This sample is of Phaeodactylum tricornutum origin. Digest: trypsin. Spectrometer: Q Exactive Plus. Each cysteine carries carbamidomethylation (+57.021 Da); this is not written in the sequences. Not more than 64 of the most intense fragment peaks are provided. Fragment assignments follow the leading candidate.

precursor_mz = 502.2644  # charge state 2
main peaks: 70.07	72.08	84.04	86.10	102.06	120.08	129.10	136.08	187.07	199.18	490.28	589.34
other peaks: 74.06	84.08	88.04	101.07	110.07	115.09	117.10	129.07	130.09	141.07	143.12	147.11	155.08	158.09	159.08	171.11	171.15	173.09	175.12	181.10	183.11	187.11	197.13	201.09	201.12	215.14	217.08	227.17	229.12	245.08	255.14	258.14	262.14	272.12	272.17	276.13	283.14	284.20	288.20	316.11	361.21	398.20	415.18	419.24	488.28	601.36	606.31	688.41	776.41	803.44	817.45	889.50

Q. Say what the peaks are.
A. imm. P at 70.07, imm. V at 72.08, imm. E-18 at 84.04, imm. D at 88.04, imm. E at 102.06, imm. F at 120.08, y1-17 at 158.09, a2 at 159.08, y1 at 175.12, b2 at 187.07, y2-17 at 255.14, y2 at 272.17, b3 at 316.11, b4 at 415.18, y3 at 419.24, y4 at 490.28, y5 at 589.34, y6 at 688.41, y7 at 817.45

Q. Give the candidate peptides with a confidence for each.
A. ADEVVAFPR, 0.99

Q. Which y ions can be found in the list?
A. y1, y2, y3, y4, y5, y6 and y7.